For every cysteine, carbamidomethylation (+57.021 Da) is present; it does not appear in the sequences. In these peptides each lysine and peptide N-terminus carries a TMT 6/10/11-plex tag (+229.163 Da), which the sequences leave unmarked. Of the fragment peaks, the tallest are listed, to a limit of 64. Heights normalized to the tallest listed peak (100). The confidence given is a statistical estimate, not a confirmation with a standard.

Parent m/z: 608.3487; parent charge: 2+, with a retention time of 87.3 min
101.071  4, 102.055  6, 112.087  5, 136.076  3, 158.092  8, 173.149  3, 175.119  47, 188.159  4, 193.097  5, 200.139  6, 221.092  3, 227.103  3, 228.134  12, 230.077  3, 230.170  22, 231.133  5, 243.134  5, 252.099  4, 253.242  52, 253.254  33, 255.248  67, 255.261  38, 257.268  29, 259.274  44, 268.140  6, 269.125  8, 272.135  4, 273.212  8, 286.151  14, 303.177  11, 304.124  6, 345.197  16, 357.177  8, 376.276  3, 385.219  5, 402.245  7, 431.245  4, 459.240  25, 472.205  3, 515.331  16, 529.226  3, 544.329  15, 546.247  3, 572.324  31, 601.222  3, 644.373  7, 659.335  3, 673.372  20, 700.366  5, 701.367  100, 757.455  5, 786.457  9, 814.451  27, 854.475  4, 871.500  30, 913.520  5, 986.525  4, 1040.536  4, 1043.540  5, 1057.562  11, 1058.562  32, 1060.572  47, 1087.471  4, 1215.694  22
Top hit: DNLEIVQR
Confidence in the match: near certain
Mods: only the fixed ones | Elemental formula: C49[13C]4H91N14[15N]O17 | Monoisotopic mass: 1214.6822 Da | Precursor error: +0.5 ppm | Share of listed intensity explained: 49% | Cleavages seen: 7 of 7 | Protein: Complex 1 LYR protein domain-containing protein (MGAL_10B047928, A0A8B6D3H9) | Residues: 59-66 | Protein's organism: Mytilus galloprovincialis | Observed mass: 1214.683 Da | Stretches of unproven order: none
Annotated peaks:
immonium Q	101.071
immonium E	102.055
immonium R-NH3	112.087
y1-NH3	158.092
y1	175.119
intact tag	230.170
y2-NH3	286.151
y2	303.177
b1	345.197
int. NLE	357.177
y3-NH3	385.219
y3	402.245
a2	431.245
b2	459.240
y4	515.331
a3	544.329
b3	572.324
y5	644.373
a4	673.372
b4	701.367
y6	757.455
a5	786.457
b5	814.451
y7-NH3	854.475
y7	871.500
b6	913.520
precursor	1215.694

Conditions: Organism: Mytilus galloprovincialis. Conditions of this sample: material: oocytes; multiplexed conditions: seawater control, DMSO 1.5 M, ethylene glycol 1.5 M, each cryoprotectant with flash freezing or monitored slow freezing; fraction: 2. Cleavage enzyme: trypsin. The mass spectrometer used for acquisition was LTQ Orbitrap Elite.